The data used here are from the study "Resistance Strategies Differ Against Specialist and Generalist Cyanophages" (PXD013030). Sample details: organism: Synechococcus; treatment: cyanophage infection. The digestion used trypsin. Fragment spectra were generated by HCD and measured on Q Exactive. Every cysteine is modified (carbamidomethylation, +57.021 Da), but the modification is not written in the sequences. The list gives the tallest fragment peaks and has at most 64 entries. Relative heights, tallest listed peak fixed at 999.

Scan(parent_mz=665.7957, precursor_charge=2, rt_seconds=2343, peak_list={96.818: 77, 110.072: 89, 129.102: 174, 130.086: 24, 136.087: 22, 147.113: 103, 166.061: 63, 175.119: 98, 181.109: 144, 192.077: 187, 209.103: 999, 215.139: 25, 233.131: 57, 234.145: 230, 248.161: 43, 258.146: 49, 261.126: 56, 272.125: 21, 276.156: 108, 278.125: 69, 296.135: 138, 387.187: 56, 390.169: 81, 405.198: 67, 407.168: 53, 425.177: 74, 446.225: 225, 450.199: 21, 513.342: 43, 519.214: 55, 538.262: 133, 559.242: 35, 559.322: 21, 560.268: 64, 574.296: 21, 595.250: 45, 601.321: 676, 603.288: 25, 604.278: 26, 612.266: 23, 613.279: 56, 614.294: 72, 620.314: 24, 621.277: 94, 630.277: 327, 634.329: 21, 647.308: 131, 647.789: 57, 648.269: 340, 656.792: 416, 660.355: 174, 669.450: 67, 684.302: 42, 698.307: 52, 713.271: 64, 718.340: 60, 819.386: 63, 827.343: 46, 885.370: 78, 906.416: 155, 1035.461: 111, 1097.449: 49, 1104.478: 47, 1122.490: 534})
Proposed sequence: AHSESTASNPDSK
Reliability: 0.99
Competing matches: nothing close
Elemental formula: C52H83N17O24; Intensity explained: 58%; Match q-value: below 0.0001; Measured neutral mass: 1329.577 Da; Residues whose order the peaks leave open: P10-D11
Identified fragments: {"147.113": "y1", "234.145": "y2", "446.225": "y4", "560.268": "y5", "718.340": "y7", "819.386": "y8", "906.416": "y9", "1035.461": "y10", "1122.490": "y11", "630.277": "y12 2+", "209.103": "b2", "296.135": "b3", "425.177": "b4", "684.302": "b7", "885.370": "b9", "1097.449": "b11", "129.102": "y1-H2O", "130.086": "y1-NH3", "1104.478": "y11-H2O", "621.277": "y12-H2O 2+", "278.125": "b3-H2O", "407.168": "b4-H2O", "595.250": "b6-H2O", "181.109": "a2", "656.792": "parent-H2O 2+", "110.072": "imm(H)"}